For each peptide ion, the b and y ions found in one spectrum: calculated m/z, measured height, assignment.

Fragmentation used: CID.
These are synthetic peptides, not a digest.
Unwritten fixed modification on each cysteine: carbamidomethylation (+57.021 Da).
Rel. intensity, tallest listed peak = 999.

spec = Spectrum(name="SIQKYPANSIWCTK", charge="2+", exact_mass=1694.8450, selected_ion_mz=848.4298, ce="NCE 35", mzs=np.array([1367.678,1288.668,1239.583,1102.589,1076.519,979.467,908.429,902.473,794.387,748.372,707.354,684.342,620.340,594.270,457.277,408.191,329.182]), intensities=np.array([60,20,340,30,999,30,30,10,50,60,20,80,370,80,60,30,50]), ion=["y11+","b11+","y10+","b10+","y9+","y8+","y7+","b8+","y6+","y12++","y5+","y11++","b5+","y4+","b4+","y3+","b3+"])

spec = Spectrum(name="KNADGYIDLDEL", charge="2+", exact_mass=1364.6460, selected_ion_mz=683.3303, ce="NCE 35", mzs=np.array([1237.558,1234.559,1123.515,1105.516,1052.478,990.489,937.451,880.430,877.405,762.378,717.367,649.294,617.783,604.282,553.262,495.748,489.255,486.231,439.206,429.209,376.171,314.182,261.145,243.145]), intensities=np.array([10,130,40,250,20,440,40,30,190,549,170,260,999,340,140,40,70,40,20,50,90,20,50,60]), ion=["y11+","b11+","y10+","b10+","y9+","b9+","y8+","y7+","b8+","b7+","y6+","b6+","b11++","y5+","b10++","b9++","y4+","b5+","b8++","b4+","y3+","b3+","y2+","b2+"])

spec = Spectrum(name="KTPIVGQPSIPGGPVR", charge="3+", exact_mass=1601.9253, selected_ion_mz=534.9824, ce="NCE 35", mzs=np.array([1021.604,908.520,879.505,724.435,695.420,687.399,596.377,588.343,582.336,559.832,539.355,511.306,485.283,454.764,440.287,428.262,362.721,348.214,291.672]), intensities=np.array([330,20,30,70,30,10,10,20,919,20,20,370,140,60,150,40,10,30,999]), ion=["b10+","b9+","y9+","b7+","y7+","y14++","b6+","b12++","y6+","b11++","b5+","b10++","y5+","b9++","b4+","y4+","b7++","y7++","y6++"])

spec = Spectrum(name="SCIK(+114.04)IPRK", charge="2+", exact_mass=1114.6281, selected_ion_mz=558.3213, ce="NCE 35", mzs=np.array([969.530,868.573,813.429,755.489,716.376,603.292,514.805,513.351,485.269,434.790,400.267,378.248,361.154,303.214,248.070]), intensities=np.array([80,350,20,789,390,180,270,599,50,440,999,70,120,50,320]), ion=["b7+","y6+","b6+","y5+","b5+","b4+","y7++","y4+","b7++","y6++","y3+","y5++","b3+","y2+","b2+"])